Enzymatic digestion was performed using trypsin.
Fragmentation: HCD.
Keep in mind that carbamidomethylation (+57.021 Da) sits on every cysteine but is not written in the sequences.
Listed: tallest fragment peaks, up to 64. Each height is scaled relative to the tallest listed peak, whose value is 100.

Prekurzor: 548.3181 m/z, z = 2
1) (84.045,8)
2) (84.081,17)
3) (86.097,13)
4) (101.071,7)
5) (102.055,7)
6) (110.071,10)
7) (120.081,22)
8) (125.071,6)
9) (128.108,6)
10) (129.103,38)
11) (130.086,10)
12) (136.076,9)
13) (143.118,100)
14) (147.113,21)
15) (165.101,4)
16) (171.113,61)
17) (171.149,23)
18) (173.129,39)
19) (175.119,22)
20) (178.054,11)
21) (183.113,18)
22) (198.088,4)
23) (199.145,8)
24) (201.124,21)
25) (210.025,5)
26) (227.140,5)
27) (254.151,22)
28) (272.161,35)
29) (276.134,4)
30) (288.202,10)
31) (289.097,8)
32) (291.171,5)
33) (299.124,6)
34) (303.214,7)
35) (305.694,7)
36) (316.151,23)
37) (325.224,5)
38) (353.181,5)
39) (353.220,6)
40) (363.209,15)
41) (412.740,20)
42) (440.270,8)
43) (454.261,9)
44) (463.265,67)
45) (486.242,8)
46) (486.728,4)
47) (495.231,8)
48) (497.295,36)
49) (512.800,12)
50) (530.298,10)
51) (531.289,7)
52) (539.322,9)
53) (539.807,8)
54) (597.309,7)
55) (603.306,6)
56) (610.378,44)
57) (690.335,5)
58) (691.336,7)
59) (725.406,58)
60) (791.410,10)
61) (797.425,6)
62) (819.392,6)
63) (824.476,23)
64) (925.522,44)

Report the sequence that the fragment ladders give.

With a charge of 2+, the precursor at m/z 548.3181 amounts to 1094.622 Da as a neutral molecule.

y series, reading in from the C-terminus, initial value water plus a proton (19.018):
y1 147.113: +128.095 = K
y2 303.214: +156.101 = R
y3 440.270: +137.056 = H
y4 497.295: +57.025 = G
y5 610.378: +113.083 = L/I
y6 725.406: +115.028 = D
y7 824.476: +99.070 = V
y8 925.522: +101.046 = T
Going from the last y ion to the whole peptide (MH+): 170.11 = a gap consistent with A + V, or G + L/I

b fragments, read from the N-terminus, starting with one proton (1.007):
b2 171.113: +170.106 = a gap consistent with A + V, or G + L/I
b3 272.161: +101.048 = T

What the steps support is <gap 170.106>TVDLGHRK; they leave the rest open. L stands for leucine or isoleucine, which have the same mass.

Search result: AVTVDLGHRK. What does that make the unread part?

170.106 = AV (calculated 170.106)
Peptide mass: 1094.620 Da (calculated).

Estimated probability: 0.99
Fragment annotation:
ion	m/z
imm K-NH3	84.081
imm L/I	86.097
imm H	110.071
y1-H2O	129.103
y1-NH3	130.086
a2	143.118
y1	147.113
b2	171.113
int. VT-CO	173.129
int. VT-H2O	183.113
int. VT	201.124
b3-H2O	254.151
b3	272.161
y2	303.214
y5++	305.694
int. TVD	316.151
b4-H2O	353.220
y6++	363.209
y7++	412.740
y3	440.270
y8-H2O++	454.261
y8++	463.265
y4	497.295
y9++	512.800
precursor-NH3++	539.807
y5	610.378
y6	725.406
y7	824.476
y8	925.522